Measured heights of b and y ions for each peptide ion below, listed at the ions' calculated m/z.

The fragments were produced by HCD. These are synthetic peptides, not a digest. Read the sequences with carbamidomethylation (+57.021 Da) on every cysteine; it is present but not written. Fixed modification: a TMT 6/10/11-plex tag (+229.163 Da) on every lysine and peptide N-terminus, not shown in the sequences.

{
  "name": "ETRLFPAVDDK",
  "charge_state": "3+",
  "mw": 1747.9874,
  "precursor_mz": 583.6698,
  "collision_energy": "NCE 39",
  "mz": [308.6844, 353.2027, 359.2128, 365.2265, 376.2757, 437.2476, 438.7607, 460.2605, 487.2870, 491.3027, 510.7818, 522.8056, 572.3398, 606.3297, 616.3616, 629.8533, 645.3744, 687.3668, 695.8983, 705.3980, 729.4457, 776.4351, 873.4879, 876.5141, 1020.5563, 1044.6040, 1133.6404, 1143.6724, 1258.6993, 1373.7262],
  "intensity": [58, 1, 24, 12, 100, 18, 23, 8, 17, 69, 2, 31, 14, 70, 6, 57, 1, 44, 32, 33, 3, 24, 37, 6, 5, 5, 3, 2, 4, 2],
  "label": ["b3++", "y4++", "b1", "b4++", "y1", "y6++", "b5++", "b2", "b6++", "y2", "y7++", "b7++", "b8++", "y3", "b3", "b9++", "y9++", "b10++", "y10++", "y4", "b4", "y5", "y6", "b5", "y7", "b7", "y8", "b8", "b9", "b10"]
}

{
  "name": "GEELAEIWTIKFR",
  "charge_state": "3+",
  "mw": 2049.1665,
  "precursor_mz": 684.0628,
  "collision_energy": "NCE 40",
  "mz": [175.1190, 287.1917, 322.1874, 340.2263, 396.7683, 416.2343, 540.3318, 545.2769, 596.8738, 658.3609, 661.3951, 679.4453, 696.9137, 729.3980, 753.4557, 792.5293, 858.4406, 865.0005, 893.5770, 938.5347, 971.5247, 1079.6564, 1157.6040, 1192.7404, 1321.7830, 1392.8201, 1505.9042],
  "intensity": [66, 9, 8, 3, 5, 18, 14, 58, 16, 54, 4, 10, 3, 55, 8, 12, 100, 6, 32, 12, 34, 45, 5, 19, 15, 13, 5],
  "label": ["y1", "b1", "y2", "y3++", "y4++", "b2", "y6++", "b3", "y7++", "b4", "y8++", "y3", "y9++", "b5", "y10++", "y4", "b6", "b11++", "y5", "b12++", "b7", "y6", "b8", "y7", "y8", "y9", "y10"]
}

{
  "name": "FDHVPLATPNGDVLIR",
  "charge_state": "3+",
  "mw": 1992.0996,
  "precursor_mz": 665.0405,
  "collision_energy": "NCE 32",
  "mz": [175.1190, 288.2030, 315.1659, 364.7001, 377.2386, 401.2871, 413.2265, 442.2534, 469.7685, 492.2656, 492.7773, 500.3555, 505.2870, 555.8109, 615.3824, 629.3245, 633.3643, 672.4039, 728.3929, 747.3829, 786.4468, 883.4996, 938.5297, 984.5472, 1009.5668, 1055.5844, 1110.6145, 1168.6685, 1265.7212],
  "intensity": [6, 2, 36, 29, 2, 3, 14, 21, 19, 28, 7, 14, 11, 3, 2, 93, 20, 8, 100, 1, 12, 96, 2, 24, 3, 32, 2, 7, 23],
  "label": ["y1", "y2", "b3++", "b4++", "b1", "y3", "b5++", "y8++", "b6++", "b2", "y9++", "y4", "b7++", "b8++", "y5", "b3", "y12++", "y6", "b4", "b12++", "y7", "y8", "b6", "y9", "b7", "y10", "b8", "y11", "y12"]
}

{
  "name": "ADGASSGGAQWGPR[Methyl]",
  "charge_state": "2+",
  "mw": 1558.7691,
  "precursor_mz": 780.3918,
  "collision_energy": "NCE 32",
  "mz": [189.1346, 286.1874, 301.2073, 343.2088, 416.2343, 473.2557, 544.2928, 631.3249, 832.3998, 842.4268, 903.4370, 929.4588, 1016.4908, 1031.4955, 1087.5280, 1144.5494, 1217.5748, 1259.5763, 1274.5963],
  "intensity": [12, 5, 27, 10, 100, 18, 18, 14, 11, 16, 9, 9, 16, 30, 8, 78, 21, 16, 16],
  "label": ["y1", "y2", "b1", "y3", "b2", "b3", "b4", "b5", "b8", "y8", "b9", "y9", "y10", "b10", "y11", "y12", "b11", "y13", "b12"]
}

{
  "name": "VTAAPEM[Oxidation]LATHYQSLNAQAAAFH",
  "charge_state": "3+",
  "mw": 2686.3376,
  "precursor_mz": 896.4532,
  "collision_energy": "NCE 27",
  "mz": [156.0768, 303.1452, 329.2386, 374.1823, 445.2194, 516.2565, 572.3605, 684.3632, 729.3497, 765.8948, 779.8735, 798.4559, 829.9241, 873.4401, 929.9822, 945.4913, 987.0036, 1022.5222, 1029.5112, 1086.5515, 1122.0701, 1129.6124, 1157.5698, 1193.1072, 1230.6602, 1266.6414, 1320.6332],
  "intensity": [100, 28, 12, 15, 9, 7, 24, 13, 9, 18, 7, 12, 25, 10, 13, 10, 12, 13, 7, 12, 15, 7, 24, 21, 13, 15, 13],
  "label": ["y1", "y2", "b1", "y3", "y4", "y5", "b4", "b11++", "y13++", "b12++", "y14++", "b6", "b13++", "b14++", "b15++", "b7", "b16++", "b17++", "y10", "b18++", "b19++", "b9", "y11", "b21++", "b10", "b22++", "y12"]
}

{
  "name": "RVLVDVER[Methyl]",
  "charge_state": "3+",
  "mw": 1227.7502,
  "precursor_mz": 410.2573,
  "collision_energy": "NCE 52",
  "mz": [189.1346, 193.6393, 299.7155, 318.1772, 349.2498, 386.2713, 406.7632, 417.2456, 485.3397, 532.2725, 598.4238, 631.3409, 697.4922, 744.4250],
  "intensity": [100, 49, 6, 11, 3, 11, 9, 24, 3, 10, 3, 3, 1, 1],
  "label": ["y1", "b1++", "b3++", "y2", "b4++", "b1", "b5++", "y3", "b2", "y4", "b3", "y5", "b4", "y6"]
}